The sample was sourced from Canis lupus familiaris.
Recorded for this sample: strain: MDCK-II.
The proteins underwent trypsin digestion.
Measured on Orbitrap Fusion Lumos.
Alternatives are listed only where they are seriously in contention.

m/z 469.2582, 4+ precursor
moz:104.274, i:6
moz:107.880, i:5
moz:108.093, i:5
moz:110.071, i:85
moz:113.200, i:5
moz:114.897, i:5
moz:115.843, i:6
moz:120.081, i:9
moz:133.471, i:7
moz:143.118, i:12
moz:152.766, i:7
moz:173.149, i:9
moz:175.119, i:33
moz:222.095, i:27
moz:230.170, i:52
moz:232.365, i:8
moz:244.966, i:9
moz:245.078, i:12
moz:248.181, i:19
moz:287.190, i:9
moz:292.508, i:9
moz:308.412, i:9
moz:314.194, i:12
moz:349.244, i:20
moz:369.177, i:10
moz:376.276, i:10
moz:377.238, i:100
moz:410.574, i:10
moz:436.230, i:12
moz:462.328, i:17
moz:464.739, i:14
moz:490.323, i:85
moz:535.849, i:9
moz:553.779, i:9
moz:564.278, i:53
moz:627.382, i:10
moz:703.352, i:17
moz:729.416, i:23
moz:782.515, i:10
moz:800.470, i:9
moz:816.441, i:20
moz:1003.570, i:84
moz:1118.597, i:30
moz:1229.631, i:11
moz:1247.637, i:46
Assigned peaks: 110.071 imm. H | 120.081 imm. F | 175.119 y1+ | 230.170 cleaved tag | 245.078 int ED | 314.194 b3++ | 349.244 a1+ | 377.238 b1+ | 436.230 b5++ | 462.328 a2+ | 464.739 b6++ | 490.323 b2+ | 564.278 y4+ | 627.382 b3+ | 703.352 y5-NH3+ | 816.441 y6-NH3+ | 1003.570 y8+ | 1118.597 y9+ | 1229.631 y10-H2O+ | 1247.637 y10+
Likeliest peptide: (tmt)-FIHEDGIIRPYER - almost certain
Elemental formula: C83[13C]4H133N22[15N]O23
Theoretical neutral mass: 1873.0049 Da
Error: -0.7 ppm
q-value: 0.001
Protein match: Vacuolar protein sorting 13 homolog C (VPS13C, A0A8C0MZ44)
Location: 3600-3612
Taxon: Canis lupus
Measured neutral mass: 1873.004 Da
Stretches of unproven order: I7-R9, P10-E12